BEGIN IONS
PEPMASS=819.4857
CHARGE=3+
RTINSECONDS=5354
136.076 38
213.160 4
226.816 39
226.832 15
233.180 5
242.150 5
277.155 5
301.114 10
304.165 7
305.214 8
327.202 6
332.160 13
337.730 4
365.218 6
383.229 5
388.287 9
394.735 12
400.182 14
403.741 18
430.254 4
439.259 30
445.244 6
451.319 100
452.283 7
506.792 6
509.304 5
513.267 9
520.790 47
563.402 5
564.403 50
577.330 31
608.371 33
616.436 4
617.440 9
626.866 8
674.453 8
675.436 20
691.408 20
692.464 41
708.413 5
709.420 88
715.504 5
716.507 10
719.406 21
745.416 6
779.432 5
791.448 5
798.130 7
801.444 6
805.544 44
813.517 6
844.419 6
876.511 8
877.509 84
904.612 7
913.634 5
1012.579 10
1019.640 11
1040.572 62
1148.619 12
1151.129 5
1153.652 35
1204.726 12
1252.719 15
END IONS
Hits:
1) [TMTpro]-FGVTPAYLVNADVIQIK[TMTpro] | 99%
Mods: a TMTpro tag on the N-terminus and a TMTpro tag on K17
Molecular formula: C103[13C]14H188N22[15N]4O30
Calculated monoisotopic mass: 2455.4336 Da
Mass error: +0.7 ppm
Share of listed intensity explained: 66%
Backbone bonds with an ion: 14 of 16
Residues the ladder does not order: P5-A6, N10-A11
Peak identities: [(451.319, "y1 +K[TMTpro]"), (564.403, "y2 +I"), (692.464, "y3 +Q"), (805.544, "y4 +I"), (904.612, "y5 +V"), (1019.640, "y6 +D"), (1204.726, "y8 +NA"), (452.283, "b1 +[TMTpro]-F"), (509.304, "b2 +G"), (608.371, "b3 +V"), (709.420, "b4 +T"), (877.509, "b6 +PA"), (1040.572, "b7 +Y"), (1153.652, "b8 +L"), (1252.719, "b9 +V"), (674.453, "y3-H2O"), (675.436, "y3-NH3"), (691.408, "b4-H2O"), (1012.579, "a7"), (213.160, "internal-LV"), (242.150, "internal-IQ"), (277.155, "internal-YL"), (301.114, "internal-NAD"), (327.202, "internal-LVN"), (332.160, "internal-PAY"), (400.182, "internal-VNAD"), (445.244, "internal-PAYL"), (136.076, "imm(Y)"), (305.214, "intact tag")]

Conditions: The enzyme used for digestion was trypsin. Measurements were performed with Orbitrap Fusion Lumos as the instrument.